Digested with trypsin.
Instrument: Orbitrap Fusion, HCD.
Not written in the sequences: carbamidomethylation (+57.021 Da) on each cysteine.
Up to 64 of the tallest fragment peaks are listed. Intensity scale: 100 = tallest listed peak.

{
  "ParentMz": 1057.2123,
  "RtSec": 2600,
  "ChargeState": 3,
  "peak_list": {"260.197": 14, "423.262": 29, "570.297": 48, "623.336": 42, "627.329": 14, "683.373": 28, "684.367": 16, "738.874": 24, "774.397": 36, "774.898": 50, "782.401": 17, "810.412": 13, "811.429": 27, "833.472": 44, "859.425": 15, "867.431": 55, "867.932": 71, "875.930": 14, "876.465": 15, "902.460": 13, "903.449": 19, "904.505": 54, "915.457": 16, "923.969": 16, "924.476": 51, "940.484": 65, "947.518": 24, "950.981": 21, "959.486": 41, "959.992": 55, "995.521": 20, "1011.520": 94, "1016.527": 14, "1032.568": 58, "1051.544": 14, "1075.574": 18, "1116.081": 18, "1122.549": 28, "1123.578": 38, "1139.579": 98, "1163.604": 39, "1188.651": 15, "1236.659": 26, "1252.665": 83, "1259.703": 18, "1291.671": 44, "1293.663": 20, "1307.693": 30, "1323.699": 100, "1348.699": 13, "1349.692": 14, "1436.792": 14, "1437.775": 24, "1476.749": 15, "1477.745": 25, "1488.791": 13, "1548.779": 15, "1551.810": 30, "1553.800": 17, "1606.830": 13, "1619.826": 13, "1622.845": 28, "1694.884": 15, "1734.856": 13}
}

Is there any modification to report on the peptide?
Yes, this peptide carries oxidation on M25.

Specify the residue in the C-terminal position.
The residue is lysine (K).

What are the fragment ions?
260.197: y2+ | 423.262: y3+ | 570.297: y4+ | 683.373: y5+ | 940.484: y7+ | 1011.520: y8+ | 1139.579: y9+ | 1252.665: y10+ | 1323.699: y11+ | 1436.792: y12+ | 1551.810: y13+ | 1622.845: y14+ | 623.336: b5+ | 833.472: b7+ | 904.505: b8+ | 1032.568: b9+ | 1163.604: b10+ | 1291.671: b11+ | 1348.699: b12+ | 1476.749: b13+ | 738.874: b13++ | 774.397: b14++ | 867.431: b16++ | 923.969: b17++ | 959.486: b18++ | 947.518: y8-CH4SO+ | 1075.574: y9-CH4SO+ | 1122.549: y9-NH3+ | 1259.703: y11-CH4SO+ | 902.460: y16-H2O++ | 915.457: b17-NH3++ | 950.981: b18-NH3++ | 1051.544: prec-NH3+++ | 774.898: b14++ M+1 | 867.932: b16++ M+1 | 959.992: b18++ M+1 | 1349.692: b12+ M+1 | 1477.745: b13+ M+1

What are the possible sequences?
ILMHQPLAQMQGQAADIAIQAEQIM(+15.99)YLK (99%)